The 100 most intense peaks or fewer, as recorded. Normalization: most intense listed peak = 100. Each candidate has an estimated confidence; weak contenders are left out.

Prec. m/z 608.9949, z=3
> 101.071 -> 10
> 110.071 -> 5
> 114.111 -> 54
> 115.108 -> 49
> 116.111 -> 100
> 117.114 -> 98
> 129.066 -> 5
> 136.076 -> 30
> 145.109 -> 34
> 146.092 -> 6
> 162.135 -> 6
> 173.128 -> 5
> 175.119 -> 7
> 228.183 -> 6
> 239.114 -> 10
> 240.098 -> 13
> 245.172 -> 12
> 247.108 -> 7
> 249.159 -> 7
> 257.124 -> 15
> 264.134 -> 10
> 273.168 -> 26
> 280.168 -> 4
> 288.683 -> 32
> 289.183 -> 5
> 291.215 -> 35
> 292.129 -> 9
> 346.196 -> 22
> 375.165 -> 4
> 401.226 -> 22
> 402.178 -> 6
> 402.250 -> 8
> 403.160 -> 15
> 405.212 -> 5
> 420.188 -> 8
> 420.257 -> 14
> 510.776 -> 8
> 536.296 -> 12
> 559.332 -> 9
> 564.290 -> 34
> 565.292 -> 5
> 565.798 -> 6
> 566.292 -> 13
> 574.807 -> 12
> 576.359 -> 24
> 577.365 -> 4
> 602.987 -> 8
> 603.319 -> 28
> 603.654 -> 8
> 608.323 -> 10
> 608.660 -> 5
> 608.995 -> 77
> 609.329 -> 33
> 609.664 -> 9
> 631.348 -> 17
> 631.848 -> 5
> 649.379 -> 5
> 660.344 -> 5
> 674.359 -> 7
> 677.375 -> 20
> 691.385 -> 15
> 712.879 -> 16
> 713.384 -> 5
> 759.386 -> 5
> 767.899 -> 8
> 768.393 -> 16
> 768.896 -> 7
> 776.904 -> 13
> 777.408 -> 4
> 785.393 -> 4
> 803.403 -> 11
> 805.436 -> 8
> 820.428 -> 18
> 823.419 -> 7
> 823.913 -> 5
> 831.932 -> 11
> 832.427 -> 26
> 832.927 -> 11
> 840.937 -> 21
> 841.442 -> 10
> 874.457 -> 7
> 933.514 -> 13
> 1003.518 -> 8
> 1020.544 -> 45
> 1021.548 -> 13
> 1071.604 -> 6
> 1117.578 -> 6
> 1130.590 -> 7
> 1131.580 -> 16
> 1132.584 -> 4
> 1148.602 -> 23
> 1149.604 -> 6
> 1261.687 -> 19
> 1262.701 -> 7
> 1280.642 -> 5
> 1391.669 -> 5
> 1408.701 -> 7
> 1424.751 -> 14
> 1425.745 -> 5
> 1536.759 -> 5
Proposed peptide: (+144.10)-QQYLQSIEDREK(+144.10) 99%
Modifications: an iTRAQ 4-plex tag on the N-terminus and an iTRAQ 4-plex tag on K12 | Chemical formula: C73[13C]6H129N21[15N]2O26 | Monoisotopic mass: 1823.9621 Da | Explained intensity: 81% | Cleavages seen: 11 of 11 | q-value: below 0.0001 | Protein match: Succinate dehydrogenase [ubiquinone] iron-sulfur subunit, mitochondrial (Sdhb, Q9CQA3) | Taxon: Mus musculus | Order taken from the database: none
Fragment annotation: reporter ion at 116.111, reporter ion at 117.114, prec^3 at 608.995, reporter ion at 114.111, reporter ion at 115.108, y7 at 1020.544, y1 at 291.215, intact tag at 145.109, b3 at 564.290, prec^3 13C at 609.329, y3^2 at 288.683, imm(Y) at 136.076, prec-NH3^3 at 603.319, b1 at 273.168, y3 at 576.359, y8 at 1148.602, b2 at 401.226, y4^2 at 346.196, b4 at 677.375, y9 at 1261.687, y5 at 820.428, y9^2 at 631.348, y10^2 at 712.879, y8-NH3 at 1131.580, y11-NH3^2 at 768.393, y4 at 691.385, y10 at 1424.751, y2 at 420.257, y6 at 933.514, y7 13C at 1021.548, y8-NH3^2 at 566.292, y11^2 at 776.904, a1 at 245.172, a3 at 536.296, y8^2 at 574.807, y5-NH3 at 803.403, int(QY-CO) at 264.134, imm(Q) at 101.071, y3-NH3 at 559.332, int(QY) at 292.129, prec^3 13C2 at 609.664, prec-NH3^3 13C at 603.654, y7-NH3 at 1003.518, y2-H2O at 402.250, prec-H2O^3 at 602.987, b5 at 805.436, y7^2 at 510.776, y8-H2O at 1130.590, b6-H2O at 874.457, y11-NH3^2 13C at 768.896, y4-NH3 at 674.359, y9 13C at 1262.701, y8 13C at 1149.604, y8-H2O^2 at 565.798, y10 13C at 1425.745, y10^2 13C at 713.384, int(QYL) at 405.212, b3 13C at 565.292, b4-NH3 at 660.344, y3^2 13C at 289.183, a4 at 649.379, y9^2 13C at 631.848, y8-NH3 13C at 1132.584, y11^2 13C at 777.408, y3 13C at 577.365, y3-NH3^2 at 280.168

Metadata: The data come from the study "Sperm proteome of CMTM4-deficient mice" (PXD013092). The sample material stems from Mus musculus. Recorded for this sample: material: sperm; itraq mix: Cmtm4 knockout and wild type. The enzyme used for digestion was trypsin. Data were collected on Q Exactive.